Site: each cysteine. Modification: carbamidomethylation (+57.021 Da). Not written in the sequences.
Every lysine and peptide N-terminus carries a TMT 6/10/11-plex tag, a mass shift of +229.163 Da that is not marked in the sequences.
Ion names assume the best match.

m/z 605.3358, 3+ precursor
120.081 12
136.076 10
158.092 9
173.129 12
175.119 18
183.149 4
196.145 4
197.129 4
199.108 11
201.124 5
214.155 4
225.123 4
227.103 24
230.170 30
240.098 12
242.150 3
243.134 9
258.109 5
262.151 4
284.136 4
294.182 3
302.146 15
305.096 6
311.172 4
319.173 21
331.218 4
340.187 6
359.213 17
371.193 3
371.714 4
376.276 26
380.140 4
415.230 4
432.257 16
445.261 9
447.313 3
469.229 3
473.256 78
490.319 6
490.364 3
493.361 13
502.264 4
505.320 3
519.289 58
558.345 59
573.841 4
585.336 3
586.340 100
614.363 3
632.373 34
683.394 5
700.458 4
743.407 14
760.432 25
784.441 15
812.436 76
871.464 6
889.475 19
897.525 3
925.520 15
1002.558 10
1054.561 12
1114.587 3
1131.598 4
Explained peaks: y1 +R (175.119); y2 +S (262.151); y3 +G (319.173); y4 +I (432.257); y5 +S (519.289); y6 +L (632.373); y7 +Q (760.432); y8 +E (889.475); y9 +L (1002.558); y10 +E (1131.598); b1 +E (359.213); b2 +N (473.256); b3 +I (586.340); b4 +P (683.394); b5 +E (812.436); b6 +L (925.520); b7 +E (1054.561); y1-NH3 (158.092); y3-NH3 (302.146); y4-NH3 (415.230); y5-NH3 (502.264); y6-H2O (614.363); y7-NH3 (743.407); y7-H2O++ (371.714); y8-H2O (871.464); a1 (331.218); a2 (445.261); a3 (558.345); a5 (784.441); a6 (897.525); internal LS-CO (173.129); internal PE-CO (199.108); internal LS (201.124); internal QL-CO (214.155); internal EL-H2O (225.123); internal PE (227.103); internal EQ-H2O (240.098); internal QL (242.150); internal EL (243.134); internal EQ (258.109); internal IPE (340.187); internal LEQ (371.193); internal PELE (469.229); whole tag (230.170)
Peptide call: ENIPELEQLSIGSR
How sure: very high
Other possibilities: none found
Mods: only the fixed ones
Monoisotopic mass: 1812.9784 Da
Mass error: +3.9 ppm
Explained intensity: 87%
Backbone bonds with an ion: 13 of 13
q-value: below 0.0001
Taxon: Mus musculus
Residues whose order the peaks leave open: none

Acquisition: Origin (species): Mus musculus. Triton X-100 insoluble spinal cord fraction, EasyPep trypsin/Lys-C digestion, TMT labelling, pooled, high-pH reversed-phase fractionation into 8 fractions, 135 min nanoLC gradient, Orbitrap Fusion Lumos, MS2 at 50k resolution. The sample: material: spinal cord, Triton X-100 insoluble fraction; extract: 0.5% Triton X-100 insoluble fraction. Digestion protease: trypsin. Instrument | Orbitrap Fusion Lumos.